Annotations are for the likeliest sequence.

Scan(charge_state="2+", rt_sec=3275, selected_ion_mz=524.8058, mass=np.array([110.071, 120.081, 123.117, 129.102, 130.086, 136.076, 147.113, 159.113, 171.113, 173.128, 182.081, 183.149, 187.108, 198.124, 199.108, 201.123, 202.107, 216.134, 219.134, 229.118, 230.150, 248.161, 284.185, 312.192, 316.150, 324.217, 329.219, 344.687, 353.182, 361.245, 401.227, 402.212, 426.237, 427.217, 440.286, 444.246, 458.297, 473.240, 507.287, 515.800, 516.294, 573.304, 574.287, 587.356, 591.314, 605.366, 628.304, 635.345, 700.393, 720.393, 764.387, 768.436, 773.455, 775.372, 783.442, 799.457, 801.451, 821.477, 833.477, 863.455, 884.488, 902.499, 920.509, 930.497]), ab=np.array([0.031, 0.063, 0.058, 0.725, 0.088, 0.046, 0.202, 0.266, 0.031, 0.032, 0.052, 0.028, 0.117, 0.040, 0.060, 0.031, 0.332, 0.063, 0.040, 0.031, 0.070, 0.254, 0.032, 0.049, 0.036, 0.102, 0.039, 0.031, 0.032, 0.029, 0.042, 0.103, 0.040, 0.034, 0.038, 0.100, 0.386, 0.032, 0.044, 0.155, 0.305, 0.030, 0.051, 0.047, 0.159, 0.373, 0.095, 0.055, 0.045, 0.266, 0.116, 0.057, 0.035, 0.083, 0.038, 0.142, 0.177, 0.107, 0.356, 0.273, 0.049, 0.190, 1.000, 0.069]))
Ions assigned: y8 (920.509) | y1-H2O (129.102) | y4 (458.297) | y5 (605.366) | y7 (833.477) | precursor-NH3²⁺ (516.294) | y6 (720.393) | y2 (248.161) | y1 (147.113) | b8 (902.499) | b7 (801.451) | b5 (591.314) | precursor-H2O²⁺ (515.800) | b4 (444.246) | y1-NH3 (130.086) | y2-H2O (230.150) | b2 (216.134) | imm(F) (120.081) | b2-NH3 (199.108) | b5-NH3 (574.287) | b3-NH3 (312.192) | b8-H2O (884.488) | y5-H2O (587.356) | b7²⁺ (401.227) | b2-H2O (198.124) | b4-H2O (426.237) | b3 (329.219) | b7-H2O (783.442) | y4-H2O (440.286) | internal SID (316.150) | a7 (773.455) | b4-NH3 (427.217) | internal SI-CO (173.128) | internal IDFP (473.240) | b6²⁺ (344.687) | internal SI (201.123) | internal ID (229.118) | b5-H2O (573.304) | y3 (361.245)
Suggested sequence: KSIDFPLTK (99%)
Mods: none
Calculated mass: 1047.5964 Da
Bond coverage: 8 of 8
Protein match: CAAX prenyl protease 1 homolog (ZMPSTE24, O75844)
Position in protein: 243-251
Taxon: Homo sapiens
Residues the ladder does not order: none

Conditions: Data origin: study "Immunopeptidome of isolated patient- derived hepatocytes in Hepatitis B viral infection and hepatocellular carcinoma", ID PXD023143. Organism of origin: Homo sapiens. Sample details: extract: HLA-I bound peptides (immunoprecipitation). Undigested sample; no protease applied. The spectra come from Orbitrap Fusion Lumos, and fragmentation was by HCD.